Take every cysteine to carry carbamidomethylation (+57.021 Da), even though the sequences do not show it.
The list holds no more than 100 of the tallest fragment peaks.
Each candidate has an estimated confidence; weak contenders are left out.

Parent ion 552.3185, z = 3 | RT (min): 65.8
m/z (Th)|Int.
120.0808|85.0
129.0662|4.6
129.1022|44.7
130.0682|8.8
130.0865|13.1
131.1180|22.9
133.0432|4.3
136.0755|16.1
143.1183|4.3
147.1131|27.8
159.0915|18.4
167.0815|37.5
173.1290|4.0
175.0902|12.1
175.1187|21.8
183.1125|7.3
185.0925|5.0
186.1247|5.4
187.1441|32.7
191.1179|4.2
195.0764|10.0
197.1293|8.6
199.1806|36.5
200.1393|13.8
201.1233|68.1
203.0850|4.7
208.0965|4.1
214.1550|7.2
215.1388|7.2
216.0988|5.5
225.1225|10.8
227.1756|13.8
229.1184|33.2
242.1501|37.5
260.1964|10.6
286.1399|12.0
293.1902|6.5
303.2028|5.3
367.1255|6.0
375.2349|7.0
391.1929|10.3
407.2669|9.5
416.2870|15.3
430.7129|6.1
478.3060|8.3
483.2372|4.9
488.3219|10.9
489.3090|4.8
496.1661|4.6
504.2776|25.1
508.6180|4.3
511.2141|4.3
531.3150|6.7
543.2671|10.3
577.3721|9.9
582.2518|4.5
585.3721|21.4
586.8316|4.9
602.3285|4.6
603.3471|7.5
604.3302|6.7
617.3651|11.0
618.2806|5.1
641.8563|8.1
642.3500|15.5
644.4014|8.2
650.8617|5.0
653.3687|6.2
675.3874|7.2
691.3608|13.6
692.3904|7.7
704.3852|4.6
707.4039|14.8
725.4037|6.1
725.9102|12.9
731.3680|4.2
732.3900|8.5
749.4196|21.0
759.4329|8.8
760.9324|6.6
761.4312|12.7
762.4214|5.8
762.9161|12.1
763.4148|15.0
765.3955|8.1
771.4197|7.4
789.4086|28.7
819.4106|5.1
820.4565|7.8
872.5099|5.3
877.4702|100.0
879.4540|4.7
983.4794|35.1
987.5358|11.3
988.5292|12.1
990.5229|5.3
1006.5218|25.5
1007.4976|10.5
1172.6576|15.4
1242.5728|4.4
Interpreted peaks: 147.11 y1, 303.20 y3, 416.29 y4, 531.32 y5, 644.40 y6, 759.43 y7, 872.51 y8, 987.54 y9, 1172.66 y11, 586.83 y11 2+, 650.86 y12 2+, 707.40 y13 2+, 242.15 b2, 129.10 y1-H2O, 130.09 y1-NH3, 641.86 y12-H2O 2+, 642.35 y12-NH3 2+, 762.42 y14-H2O 2+, 762.92 y14-NH3 2+, 225.12 b2-NH3, 214.16 a2, 763.41 y14-NH3 2+ isotope
Ranking:
* IQIQGKDLDLDLGVK, very strong
Modifications: none; Formula: C73H127N19O24; Matched intensity: 22%; Observed mass: 1653.934 Da; Residues the ladder does not order: I1-Q2, G5-K6, G13-V14

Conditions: Sample from Dicentrarchus labrax. The sample: material: blood serum. The proteins underwent trypsin digestion. MS used: Orbitrap Exploris 480.